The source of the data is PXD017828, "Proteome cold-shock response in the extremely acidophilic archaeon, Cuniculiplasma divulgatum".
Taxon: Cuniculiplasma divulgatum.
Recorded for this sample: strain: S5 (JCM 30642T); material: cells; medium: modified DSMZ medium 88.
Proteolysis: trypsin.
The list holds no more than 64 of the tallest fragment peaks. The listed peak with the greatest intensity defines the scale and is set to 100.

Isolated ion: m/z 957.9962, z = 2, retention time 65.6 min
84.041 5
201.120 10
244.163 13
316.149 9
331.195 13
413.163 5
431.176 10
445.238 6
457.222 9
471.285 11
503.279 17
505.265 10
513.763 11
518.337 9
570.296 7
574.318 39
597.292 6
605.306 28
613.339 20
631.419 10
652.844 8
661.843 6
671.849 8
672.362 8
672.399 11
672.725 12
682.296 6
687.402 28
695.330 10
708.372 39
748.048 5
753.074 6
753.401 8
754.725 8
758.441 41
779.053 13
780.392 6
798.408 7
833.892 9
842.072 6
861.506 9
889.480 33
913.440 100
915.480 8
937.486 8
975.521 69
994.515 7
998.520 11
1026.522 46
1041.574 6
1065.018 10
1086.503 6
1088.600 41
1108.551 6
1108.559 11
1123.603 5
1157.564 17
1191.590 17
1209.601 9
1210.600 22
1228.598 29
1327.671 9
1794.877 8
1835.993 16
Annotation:
244.16,y2
331.20,y3
503.28,y5
574.32,y6
687.40,y7
758.44,y8
889.48,y9
445.24,y9(2+)
570.30,b5
798.41,b7
913.44,b8
1026.52,b9
513.76,b9(2+)
1157.56,b10
1228.60,b11
1327.67,y13-H2O
780.39,b7-H2O
1210.60,b11-H2O
998.52,a9
Sequence: LRENGLDDIMAIATASPK
Reliability: 0.99
Lower-ranked matches: none
Modifications: none
Formula: C81H139N23O28S
Theoretical neutral mass: 1913.9881 Da
Matched intensity: 46%
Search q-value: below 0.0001
Protein: DNA repair and recombination protein RadA (radA, A0A1N5SRZ5)
Organism: Cuniculiplasma divulgatum
Observed mass: 1913.978 Da
Order taken from the database: L1-G5, L6-D7, T14-A15, P17-K18